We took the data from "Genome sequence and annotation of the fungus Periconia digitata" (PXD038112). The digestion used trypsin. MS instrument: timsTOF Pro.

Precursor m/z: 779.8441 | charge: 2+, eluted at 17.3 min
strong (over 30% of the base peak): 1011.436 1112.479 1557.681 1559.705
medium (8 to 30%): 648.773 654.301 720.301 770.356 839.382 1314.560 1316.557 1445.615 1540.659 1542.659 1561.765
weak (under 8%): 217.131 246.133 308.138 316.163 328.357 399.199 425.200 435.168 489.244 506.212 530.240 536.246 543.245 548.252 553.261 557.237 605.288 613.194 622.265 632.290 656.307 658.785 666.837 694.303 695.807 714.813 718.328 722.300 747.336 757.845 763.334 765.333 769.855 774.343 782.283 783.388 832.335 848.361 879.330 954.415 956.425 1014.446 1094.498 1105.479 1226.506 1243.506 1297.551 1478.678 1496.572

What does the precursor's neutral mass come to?
A neutral mass of 1557.674 Da follows from (m/z − 1.00728) × 2.

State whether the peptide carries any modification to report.
No, none to report.

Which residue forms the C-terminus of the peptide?
K, lysine.

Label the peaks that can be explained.
425.200 (y3 +YDK); 553.261 (y4 +Q); 654.301 (y5 +T); 839.382 (y7 +GQ); 954.415 (y8 +D); 1011.436 (y9 +G); 1112.479 (y10 +T); 1243.506 (y11 +M); 622.265 (y11++); 1314.560 (y12 +A); 1445.615 (y13 +M); 316.163 (b3 +IMA); 548.252 (b5 +MT); 605.288 (b6 +G); 720.301 (b7 +D); 1297.551 (b12); 765.333 (y6-NH3); 1226.506 (y11-NH3); 648.773 (y12-H2O++); 530.240 (b5-H2O); 435.168 (internal MAMT)

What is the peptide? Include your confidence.
IMAMTGDGQTQYDK - 0.99

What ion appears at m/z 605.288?
The identity of the m/z 605.288 peak is b6: the first 6 residues (IMAMTG), charge 1+.

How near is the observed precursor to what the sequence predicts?
From the calculated m/z, 779.8474, an error of -4.3 ppm follows.